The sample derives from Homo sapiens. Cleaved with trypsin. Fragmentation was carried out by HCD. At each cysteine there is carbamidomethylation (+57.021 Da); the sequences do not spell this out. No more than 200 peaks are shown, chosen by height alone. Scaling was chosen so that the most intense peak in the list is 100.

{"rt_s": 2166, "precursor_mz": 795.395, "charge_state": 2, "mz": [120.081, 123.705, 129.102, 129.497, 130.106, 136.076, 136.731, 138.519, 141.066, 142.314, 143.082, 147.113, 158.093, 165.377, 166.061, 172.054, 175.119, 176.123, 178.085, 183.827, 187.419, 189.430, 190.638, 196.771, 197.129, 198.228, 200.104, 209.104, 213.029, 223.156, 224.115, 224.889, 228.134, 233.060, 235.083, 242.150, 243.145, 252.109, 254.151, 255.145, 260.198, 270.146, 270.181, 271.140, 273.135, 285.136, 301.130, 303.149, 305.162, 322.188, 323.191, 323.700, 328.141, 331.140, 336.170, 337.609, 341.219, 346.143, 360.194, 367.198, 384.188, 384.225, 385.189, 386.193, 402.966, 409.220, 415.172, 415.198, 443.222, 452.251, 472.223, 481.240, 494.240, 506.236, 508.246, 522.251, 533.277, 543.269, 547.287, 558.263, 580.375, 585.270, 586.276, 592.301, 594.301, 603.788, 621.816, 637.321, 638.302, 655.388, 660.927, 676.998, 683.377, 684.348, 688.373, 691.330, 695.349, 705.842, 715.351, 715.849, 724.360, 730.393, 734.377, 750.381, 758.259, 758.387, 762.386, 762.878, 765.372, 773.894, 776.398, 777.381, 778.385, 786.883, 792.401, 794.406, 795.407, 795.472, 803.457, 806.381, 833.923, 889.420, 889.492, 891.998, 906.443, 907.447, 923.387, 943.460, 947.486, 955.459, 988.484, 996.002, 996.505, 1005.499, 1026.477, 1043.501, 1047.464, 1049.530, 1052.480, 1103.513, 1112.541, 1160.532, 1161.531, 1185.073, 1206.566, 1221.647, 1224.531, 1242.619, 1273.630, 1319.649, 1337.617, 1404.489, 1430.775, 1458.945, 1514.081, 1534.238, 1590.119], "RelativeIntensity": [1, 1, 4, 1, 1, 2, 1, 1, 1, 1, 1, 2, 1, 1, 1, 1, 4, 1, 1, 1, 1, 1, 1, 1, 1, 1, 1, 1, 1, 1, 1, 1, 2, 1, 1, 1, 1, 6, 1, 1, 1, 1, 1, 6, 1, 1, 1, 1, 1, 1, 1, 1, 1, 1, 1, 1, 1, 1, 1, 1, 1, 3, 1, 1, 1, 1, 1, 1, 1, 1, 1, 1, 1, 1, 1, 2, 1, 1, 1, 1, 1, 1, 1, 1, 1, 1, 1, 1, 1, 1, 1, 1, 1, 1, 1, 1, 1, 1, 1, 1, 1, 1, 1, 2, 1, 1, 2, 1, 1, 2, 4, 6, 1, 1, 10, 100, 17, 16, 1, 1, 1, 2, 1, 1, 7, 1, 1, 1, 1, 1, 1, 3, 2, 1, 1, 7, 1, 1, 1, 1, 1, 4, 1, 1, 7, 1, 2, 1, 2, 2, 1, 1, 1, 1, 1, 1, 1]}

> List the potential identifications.
[+43.0058]-VQIYHNPTANSFR - near certain

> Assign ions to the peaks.
mz,ion
120.081,imm F
136.076,imm Y
143.082,b_1
158.093,y_1-NH3
175.119,y_1
176.123,y_1 iso1
224.115,HN-CO internal
242.150,QI internal
243.145,a_2
252.109,HN internal
270.146,PTA internal
271.140,b_2
273.135,YH-CO internal
301.130,YH internal
305.162,y_2-NH3
322.188,y_2
323.191,y_2 iso1
367.198,b_3-NH3
384.188,NPTA internal
384.225,b_3
409.220,y_3
415.172,YHN internal
506.236,y_4-NH3
522.251,y_9(2+)
547.287,b_4
594.301,y_5
603.788,y_10(2+)
684.348,b_5
695.349,y_6
715.351,y_12-H2O(2+)
715.849,y_12-H2O(2+) iso1
724.360,y_12(2+)
786.883,parent-NH3(2+)
792.401,y_7
889.420,y_8-NH3
906.443,y_8
907.447,y_8 iso1
1026.477,y_9-NH3
1043.501,y_9
1206.566,y_10
1319.649,y_11